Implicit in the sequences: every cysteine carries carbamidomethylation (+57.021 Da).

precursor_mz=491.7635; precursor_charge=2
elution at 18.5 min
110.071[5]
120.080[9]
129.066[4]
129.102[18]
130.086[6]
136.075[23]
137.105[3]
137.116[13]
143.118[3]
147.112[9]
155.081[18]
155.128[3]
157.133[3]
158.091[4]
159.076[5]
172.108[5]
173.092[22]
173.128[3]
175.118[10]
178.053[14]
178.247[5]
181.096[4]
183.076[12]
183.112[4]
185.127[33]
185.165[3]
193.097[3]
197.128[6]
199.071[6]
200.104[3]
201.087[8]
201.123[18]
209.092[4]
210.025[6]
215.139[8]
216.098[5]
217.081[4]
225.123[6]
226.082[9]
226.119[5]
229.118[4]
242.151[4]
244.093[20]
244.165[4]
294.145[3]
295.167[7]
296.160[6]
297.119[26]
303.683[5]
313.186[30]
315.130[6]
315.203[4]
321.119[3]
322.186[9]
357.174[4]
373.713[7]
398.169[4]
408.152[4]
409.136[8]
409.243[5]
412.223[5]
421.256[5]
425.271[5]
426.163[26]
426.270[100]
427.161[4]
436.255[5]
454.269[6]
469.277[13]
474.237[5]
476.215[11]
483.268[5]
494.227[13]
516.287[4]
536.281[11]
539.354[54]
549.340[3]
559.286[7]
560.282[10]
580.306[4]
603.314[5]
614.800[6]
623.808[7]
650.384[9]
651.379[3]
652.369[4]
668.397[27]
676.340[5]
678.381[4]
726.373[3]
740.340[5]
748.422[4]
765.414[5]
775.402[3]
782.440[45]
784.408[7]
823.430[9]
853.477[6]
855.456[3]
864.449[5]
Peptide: EANEILQR(+10) (confidence 0.99)
Mods: a heavy SILAC label on R8 | Theoretical neutral mass: 981.5119 Da | Error: +0.6 ppm | Share of listed intensity explained: 48% | Bonds covered: 7 of 7 | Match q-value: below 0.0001 | Observed mass: 981.512 Da
Marked peaks:
426.270 → y3
539.354 → y4
782.440 → y6
185.127 → y1
313.186 → y2
668.397 → y5
297.119 → b3-H2O
426.163 → b4-H2O
173.092 → a2
244.093 → int NE
183.076 → b2-H2O
650.384 → y5-H2O
226.082 → int NE-H2O
201.087 → b2
296.160 → y2-NH3
315.130 → b3
853.477 → y7
409.243 → y3-NH3
216.098 → int NE-CO
765.414 → y6-NH3
242.151 → int LQ
357.174 → int NEI

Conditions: In terms of species, the sample is from Homo sapiens. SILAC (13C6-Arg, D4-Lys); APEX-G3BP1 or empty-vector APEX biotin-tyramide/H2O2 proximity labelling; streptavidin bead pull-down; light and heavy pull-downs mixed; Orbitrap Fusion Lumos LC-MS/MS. The sample: strain: PC-3; material: cells; extract: streptavidin pull-down of APEX-biotinylated proteins; silac mix: light empty-vector APEX control and heavy APEX-G3BP1. Digestion was done with trypsin. Spectra were recorded on Orbitrap Fusion Lumos using HCD fragmentation.